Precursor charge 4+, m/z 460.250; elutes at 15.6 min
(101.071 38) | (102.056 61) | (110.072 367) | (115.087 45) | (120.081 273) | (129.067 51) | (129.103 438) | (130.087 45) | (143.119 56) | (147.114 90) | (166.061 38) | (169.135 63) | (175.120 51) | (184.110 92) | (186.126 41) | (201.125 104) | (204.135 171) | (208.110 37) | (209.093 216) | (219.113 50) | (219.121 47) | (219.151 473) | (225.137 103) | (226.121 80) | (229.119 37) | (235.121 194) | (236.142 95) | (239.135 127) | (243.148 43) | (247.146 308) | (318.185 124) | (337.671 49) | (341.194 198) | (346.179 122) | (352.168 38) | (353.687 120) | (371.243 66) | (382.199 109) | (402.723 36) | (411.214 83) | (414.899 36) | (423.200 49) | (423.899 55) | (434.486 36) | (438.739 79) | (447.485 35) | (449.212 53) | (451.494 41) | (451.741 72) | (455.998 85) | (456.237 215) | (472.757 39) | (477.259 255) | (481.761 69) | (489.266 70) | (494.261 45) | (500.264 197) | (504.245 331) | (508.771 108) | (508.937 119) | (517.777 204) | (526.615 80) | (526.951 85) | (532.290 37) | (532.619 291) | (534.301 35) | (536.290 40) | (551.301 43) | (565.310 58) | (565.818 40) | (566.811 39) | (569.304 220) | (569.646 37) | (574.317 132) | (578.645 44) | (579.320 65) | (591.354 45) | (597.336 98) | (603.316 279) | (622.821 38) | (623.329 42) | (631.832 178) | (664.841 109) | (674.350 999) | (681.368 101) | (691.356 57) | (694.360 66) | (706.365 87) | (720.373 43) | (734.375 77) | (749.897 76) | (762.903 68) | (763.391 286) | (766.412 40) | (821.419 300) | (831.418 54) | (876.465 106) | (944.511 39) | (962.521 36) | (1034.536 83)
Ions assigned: y1 +K 147.114, y2 +G 204.135, y3 +H 341.194, y5 +ID 569.304, y6 +H 706.365, y6²⁺ 353.687, y7 +G 763.391, y7²⁺ 382.199, y8 +I 876.465, y8²⁺ 438.739, y9²⁺ +T 489.266, y10 +G 1034.536, y10²⁺ 517.777, y11²⁺ +I 574.317, y12²⁺ +N(deam) 631.832, y13²⁺ +V 681.368, y14²⁺ +H 749.897, y14³⁺ 500.264, y15³⁺ +P 532.619, b2 +NK 243.148, b4 +PH 477.259, b4²⁺ 239.135, b6 +VN(deam) 691.356, b6²⁺ 346.179, b7²⁺ +I 402.723, b9 +GT 962.521, b9²⁺ 481.761, b11²⁺ +IG 566.811, b12³⁺ +H 423.899, y1-H2O 129.103, y1-NH3 130.087, y2-H2O 186.126, y5-H2O 551.301, y10-H2O²⁺ 508.771, y11-H2O²⁺ 565.310, y12-H2O²⁺ 622.821, y12-NH3²⁺ 623.329, b2-H2O 225.137, b2-NH3 226.121, b6-NH3²⁺ 337.671, b9-H2O 944.511, b9-H2O²⁺ 472.757, precursor-NH3⁴⁺ 455.998, N(deam)I-CO internal 201.125, N(deam)I internal 229.119, PH internal 235.121, GHID internal 423.200, H immonium 110.072
Peptide candidates:
#1 NKPHVN(deam)IGTIGHIDHGK - confident, 99%
Mods: deamidation on N6
Calculated monoisotopic mass: 1836.9595 Da
Share of listed intensity explained: 49%
Cleavages seen: 14 of 16
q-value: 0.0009
Protein: Elongation factor Tu (tuf, A0A4P6HN18)

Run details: Sample conditions: material: cells; genotype: wild type; treatment: electron donor: methanol; dose: 20 mM; medium: sulfate basal medium with cobalt and vitamin B12; time: mid-exponential phase. Cleaved with trypsin. The fragmentation method was HCD, and the measurements were made on Orbitrap Exploris 480.